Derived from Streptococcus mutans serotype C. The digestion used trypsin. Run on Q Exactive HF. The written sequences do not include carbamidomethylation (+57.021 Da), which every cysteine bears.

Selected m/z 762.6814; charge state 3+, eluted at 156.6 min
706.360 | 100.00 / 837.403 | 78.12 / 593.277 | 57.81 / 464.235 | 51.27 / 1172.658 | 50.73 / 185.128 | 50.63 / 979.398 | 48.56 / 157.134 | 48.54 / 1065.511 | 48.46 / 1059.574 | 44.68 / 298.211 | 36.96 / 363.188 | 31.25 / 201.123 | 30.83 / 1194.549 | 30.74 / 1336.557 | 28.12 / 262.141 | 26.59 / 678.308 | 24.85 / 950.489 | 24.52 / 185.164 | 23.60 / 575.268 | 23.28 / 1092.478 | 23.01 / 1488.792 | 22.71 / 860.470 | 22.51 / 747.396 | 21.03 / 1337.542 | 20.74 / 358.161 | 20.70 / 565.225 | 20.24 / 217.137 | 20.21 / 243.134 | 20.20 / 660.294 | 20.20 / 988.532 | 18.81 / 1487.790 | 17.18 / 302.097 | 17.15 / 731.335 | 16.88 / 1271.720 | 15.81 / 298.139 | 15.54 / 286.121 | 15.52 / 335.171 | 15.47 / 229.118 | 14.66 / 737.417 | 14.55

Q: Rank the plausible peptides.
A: TGGFSDLADDIEDLMLETTDK
Confidence: 99%
Other possibilities: none found

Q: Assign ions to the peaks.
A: 706.360 y6, 837.403 y7, 593.277 y5, 464.235 y4, 979.398 b10, 1065.511 y9, 363.188 y3, 201.123 int. DL-CO, 1194.549 y10, 1336.557 b13, 262.141 y2, 678.308 b7, 950.489 y8, 575.268 y5-H2O, 1092.478 b11, 358.161 int. DIE, 565.225 b6, 243.134 int. IE, 660.294 b7-H2O, 302.097 int. ADD, 731.335 b8-H2O, 229.118 int. DL
Likely co-fragmented peptide: AIIVADPGMLQFGFVDTVLAQLSLRDEK (4+, m/z 762.41): 185.128 b2, 298.211 b3, 737.417 b8, 747.396 y6, 1059.574 y9, 1172.658 y10